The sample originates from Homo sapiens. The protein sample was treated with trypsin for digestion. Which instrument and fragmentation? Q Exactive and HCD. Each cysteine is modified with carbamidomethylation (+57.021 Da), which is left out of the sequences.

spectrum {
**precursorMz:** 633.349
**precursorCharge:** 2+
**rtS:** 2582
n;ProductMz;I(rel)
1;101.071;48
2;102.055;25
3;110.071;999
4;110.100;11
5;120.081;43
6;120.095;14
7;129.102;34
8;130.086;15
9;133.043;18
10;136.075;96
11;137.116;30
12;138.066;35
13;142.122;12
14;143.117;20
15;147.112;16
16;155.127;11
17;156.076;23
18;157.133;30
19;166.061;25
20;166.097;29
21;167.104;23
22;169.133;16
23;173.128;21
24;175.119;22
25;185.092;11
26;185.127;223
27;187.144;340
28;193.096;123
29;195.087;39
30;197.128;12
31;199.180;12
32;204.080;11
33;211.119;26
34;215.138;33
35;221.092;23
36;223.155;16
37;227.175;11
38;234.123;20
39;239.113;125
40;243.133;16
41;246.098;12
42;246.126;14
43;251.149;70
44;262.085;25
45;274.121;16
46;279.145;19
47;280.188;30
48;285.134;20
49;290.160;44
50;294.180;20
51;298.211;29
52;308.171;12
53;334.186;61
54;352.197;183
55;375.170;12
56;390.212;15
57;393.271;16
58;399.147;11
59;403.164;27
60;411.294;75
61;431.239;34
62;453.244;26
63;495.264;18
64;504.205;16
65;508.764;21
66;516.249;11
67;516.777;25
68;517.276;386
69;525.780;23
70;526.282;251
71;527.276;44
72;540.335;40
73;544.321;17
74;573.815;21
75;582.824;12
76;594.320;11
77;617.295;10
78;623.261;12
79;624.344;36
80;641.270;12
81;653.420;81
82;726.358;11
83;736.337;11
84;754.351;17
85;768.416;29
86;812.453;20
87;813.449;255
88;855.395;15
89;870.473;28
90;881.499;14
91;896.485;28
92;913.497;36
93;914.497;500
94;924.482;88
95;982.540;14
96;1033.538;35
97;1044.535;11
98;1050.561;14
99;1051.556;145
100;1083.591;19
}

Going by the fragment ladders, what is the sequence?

A precursor at m/z 633.349 with charge 2+ means a neutral mass of 1264.683 Da.

Reading the y ions from the C-terminus, with water plus a proton (19.018) as the start:
y1 185.127: +166.109 = R(+10.01)
y2 298.211: +113.084 = L/I
y3 411.294: +113.083 = L/I
y4 540.335: +129.041 = E
y5 653.420: +113.085 = L/I
y6 813.449: +160.029 = C(+57.02)
y7 914.497: +101.048 = T
y8 1051.556: +137.059 = H
Last y ion to MH+: 214.13 = perhaps L/I + T (order unknown)

Stepping through the b ions from the N-terminus, beginning from a proton (1.007):
b2 215.138: +214.131 = perhaps L/I + T (order unknown)
b3 352.197: +137.059 = H
b4 453.244: +101.047 = T
b6 726.358: +273.114 = perhaps C(+57.02) + L/I, or S + W (order unknown)
b7 855.395: +129.037 = E
Last b ion to whole peptide (MH+, less water): 392.29 = an unassigned stretch

These steps get as far as (214.131 Da)HTCLELLR[Label:13C(6)15N(4)], leaving the gaps open. L stands for leucine or isoleucine, which have the same mass.

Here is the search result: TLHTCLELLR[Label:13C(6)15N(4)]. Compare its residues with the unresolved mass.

214.131 Da is TL, whose residues add up to 214.132.
Whole peptide: calculated 1264.684 Da, measured 1264.683.

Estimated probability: 0.99
Peak labels:
imm(E)	102.055
imm(H)	110.071
imm(C(cam))	133.043
y1	185.127
a2	187.144
b2-18	197.128
internal-LL-28	199.180
internal-HT-28	211.119
b2	215.138
internal-LH-28	223.155
internal-LL	227.175
internal-HT	239.113
internal-LE	243.133
internal-CL-28	246.126
internal-LH	251.149
internal-TC	262.085
internal-CL	274.121
y2	298.211
b3-18	334.186
b3	352.197
internal-TCL	375.170
internal-CLE	403.164
y3	411.294
b4	453.244
internal-CLEL	516.249
y8-18^2+	517.276
y8^2+	526.282
y4	540.335
y9-18^2+	573.815
y9^2+	582.824
precursor-18^2+	624.344
y5	653.420
b6	726.358
y6	813.449
b7	855.395
y7-18	896.485
y7	914.497
y8-18	1033.538
y8	1051.556